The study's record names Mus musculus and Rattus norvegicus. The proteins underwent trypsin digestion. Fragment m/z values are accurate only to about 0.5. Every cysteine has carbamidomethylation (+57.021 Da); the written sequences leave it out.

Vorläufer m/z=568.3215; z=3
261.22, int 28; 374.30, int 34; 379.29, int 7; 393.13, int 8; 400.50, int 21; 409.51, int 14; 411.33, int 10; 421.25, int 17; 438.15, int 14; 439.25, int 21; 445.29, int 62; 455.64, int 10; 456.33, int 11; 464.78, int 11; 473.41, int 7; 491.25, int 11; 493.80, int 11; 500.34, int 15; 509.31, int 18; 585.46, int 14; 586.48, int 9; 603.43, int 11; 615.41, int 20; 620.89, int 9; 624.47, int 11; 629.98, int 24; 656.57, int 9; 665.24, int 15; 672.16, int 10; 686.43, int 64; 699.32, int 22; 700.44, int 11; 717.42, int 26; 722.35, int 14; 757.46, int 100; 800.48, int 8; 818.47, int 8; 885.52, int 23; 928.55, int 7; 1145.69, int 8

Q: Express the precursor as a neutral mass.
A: First m/z − 1.00728, then × 3: 1701.943 Da.

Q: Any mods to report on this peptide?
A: Negative.

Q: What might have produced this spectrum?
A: QLTIFNTQAQIAIGGK [secure, 99%]

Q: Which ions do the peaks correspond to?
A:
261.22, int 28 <y3>; 374.30, int 34 <y4>; 379.29, int 7 <y8(2+)>; 393.13, int 8 <?>; 400.50, int 21 <?>; 409.51, int 14 <?>; 411.33, int 10 <?>; 421.25, int 17 <?>; 438.15, int 14 <?>; 439.25, int 21 <b4-17>; 445.29, int 62 <y5>; 455.64, int 10 <?>; 456.33, int 11 <b4>; 464.78, int 11 <b8-18(2+)>; 473.41, int 7 <?>; 491.25, int 11 <?>; 493.80, int 11 <y10(2+)>; 500.34, int 15 <b9-18(2+)>; 509.31, int 18 <b9(2+)>; 585.46, int 14 <?>; 586.48, int 9 <?>; 603.43, int 11 <b5>; 615.41, int 20 <y12-18(2+)>; 620.89, int 9 <b11-18(2+)>; 624.47, int 11 <y12(2+)>; 629.98, int 24 <b11(2+)>; 656.57, int 9 <b12-18(2+)>; 665.24, int 15 <b12(2+)>; 672.16, int 10 <?>; 686.43, int 64 <y7>; 699.32, int 22 <b6-18>; 700.44, int 11 <?>; 717.42, int 26 <b6>; 722.35, int 14 <b13(2+) or y14-18(2+)>; 757.46, int 100 <y8>; 800.48, int 8 <b7-18>; 818.47, int 8 <b7>; 885.52, int 23 <y9>; 928.55, int 7 <b8-18>; 1145.69, int 8 <b10>

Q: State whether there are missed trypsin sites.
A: No missed cleavages.